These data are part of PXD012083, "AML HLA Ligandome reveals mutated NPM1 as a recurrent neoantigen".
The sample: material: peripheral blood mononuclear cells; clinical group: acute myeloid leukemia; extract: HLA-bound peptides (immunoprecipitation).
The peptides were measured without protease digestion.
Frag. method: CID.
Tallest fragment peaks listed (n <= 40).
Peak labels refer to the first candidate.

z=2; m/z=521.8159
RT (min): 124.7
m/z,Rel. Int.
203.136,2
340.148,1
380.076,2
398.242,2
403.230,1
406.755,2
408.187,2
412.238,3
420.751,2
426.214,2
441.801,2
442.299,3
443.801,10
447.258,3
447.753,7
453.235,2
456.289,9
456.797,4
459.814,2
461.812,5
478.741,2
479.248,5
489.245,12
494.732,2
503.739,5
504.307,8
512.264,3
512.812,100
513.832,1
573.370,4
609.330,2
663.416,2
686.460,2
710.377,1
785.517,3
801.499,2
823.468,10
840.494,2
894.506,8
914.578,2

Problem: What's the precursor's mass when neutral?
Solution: Taking the proton mass 1.00728 off the m/z and then multiplying by 2 gives 1041.617 Da.

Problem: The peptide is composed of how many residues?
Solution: Its length is 9 residues.

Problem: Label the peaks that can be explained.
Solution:
- precursor-H2O 2+, 512.812
- b7-NH3, 823.468
- b8-NH3, 894.506
- b8-NH3 2+, 447.753
- y5, 573.370
- y7, 785.517
- b8-H2O 2+, 447.258
- b7-NH3 2+, 412.238
- b7 2+, 420.751
- y6, 686.460
- y8, 914.578
- y2, 203.136
- b7, 840.494
- b4-NH3, 453.235
- b5-NH3, 609.330
- b6-NH3, 710.377
- b3-NH3, 340.148

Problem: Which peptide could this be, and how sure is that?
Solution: QEVLRTLAL, high, 99%

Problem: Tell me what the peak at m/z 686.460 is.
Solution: m/z 686.460 is due to y6, that is, the last 6 residues (LRTLAL), charge 1+.